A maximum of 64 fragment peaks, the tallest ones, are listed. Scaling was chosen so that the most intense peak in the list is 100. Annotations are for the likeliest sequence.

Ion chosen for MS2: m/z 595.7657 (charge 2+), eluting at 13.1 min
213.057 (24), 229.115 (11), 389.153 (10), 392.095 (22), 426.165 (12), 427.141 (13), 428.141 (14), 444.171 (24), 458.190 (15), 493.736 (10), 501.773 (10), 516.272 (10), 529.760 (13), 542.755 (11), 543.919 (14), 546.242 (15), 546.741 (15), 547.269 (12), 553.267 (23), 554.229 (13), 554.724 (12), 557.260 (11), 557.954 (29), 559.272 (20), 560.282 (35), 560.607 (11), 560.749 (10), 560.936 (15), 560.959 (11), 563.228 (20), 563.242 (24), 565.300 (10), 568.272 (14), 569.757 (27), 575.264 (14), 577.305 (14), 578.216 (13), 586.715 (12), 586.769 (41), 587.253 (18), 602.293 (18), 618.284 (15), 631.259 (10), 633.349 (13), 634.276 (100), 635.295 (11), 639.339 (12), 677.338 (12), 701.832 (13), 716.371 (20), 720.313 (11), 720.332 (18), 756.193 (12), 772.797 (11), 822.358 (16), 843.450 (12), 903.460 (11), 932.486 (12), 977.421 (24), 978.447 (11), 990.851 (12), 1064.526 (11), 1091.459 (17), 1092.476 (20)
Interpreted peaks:
  563.242 y5
  634.276 y6
  977.421 y9
  1091.459 y10
  546.242 y10++
  444.171 b4
  557.260 b5
  426.165 b4-H2O
  427.141 b4-NH3
  586.769 precursor-H2O++
  587.253 precursor-NH3++
  458.190 internal-NDDL
  546.741 y10++ iso1
ID: VNDDLADSDAR
How sure: 95%
Also possible: none in contention
PTMs: none; Elemental formula: C46H75N15O22; Precursor error: -3.6 ppm; Matched intensity: 31%; Observed mass: 1189.517 Da; Specificity: one end was not made by the enzyme; Residues the ladder does not order: D7-R11

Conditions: Sample from Bos taurus. Sample details: material: feces; setting: rewilded free-ranging herd, forest and coastal foraging; extract: microbial cell protein, in-gel tryptic digest. Proteolysis: trypsin. The data come from timsTOF Pro.